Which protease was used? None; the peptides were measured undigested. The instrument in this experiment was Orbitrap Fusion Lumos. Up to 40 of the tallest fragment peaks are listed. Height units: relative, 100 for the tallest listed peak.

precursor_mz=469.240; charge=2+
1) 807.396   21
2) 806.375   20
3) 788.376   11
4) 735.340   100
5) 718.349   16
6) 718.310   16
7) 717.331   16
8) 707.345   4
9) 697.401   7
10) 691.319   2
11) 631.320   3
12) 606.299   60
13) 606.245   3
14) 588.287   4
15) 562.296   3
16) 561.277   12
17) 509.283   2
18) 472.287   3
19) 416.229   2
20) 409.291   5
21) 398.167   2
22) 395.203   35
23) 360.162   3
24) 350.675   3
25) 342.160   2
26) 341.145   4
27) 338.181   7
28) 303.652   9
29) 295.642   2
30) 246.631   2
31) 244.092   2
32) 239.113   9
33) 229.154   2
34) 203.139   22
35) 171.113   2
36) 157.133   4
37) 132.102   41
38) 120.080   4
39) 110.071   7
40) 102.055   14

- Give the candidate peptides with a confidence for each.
  HTVGPNEAL
Match confidence: 99%

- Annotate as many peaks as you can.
  102.055 [imm E] | 110.071 [imm H] | 132.102 [y1] | 203.139 [y2] | 239.113 [b2] | 244.092 [internal-NE] | 246.631 [b5 2+] | 303.652 [b6 2+] | 338.181 [b3] | 341.145 [internal-PNE] | 395.203 [b4] | 398.167 [internal-GPNE] | 588.287 [b6-H2O] | 606.299 [b6] | 707.345 [a7] | 717.331 [b7-H2O] | 718.310 [b7-NH3] | 735.340 [b7] | 806.375 [b8]

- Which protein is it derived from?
  Flotillin-2 (FLOT2, Q14254), residues 5 to 13.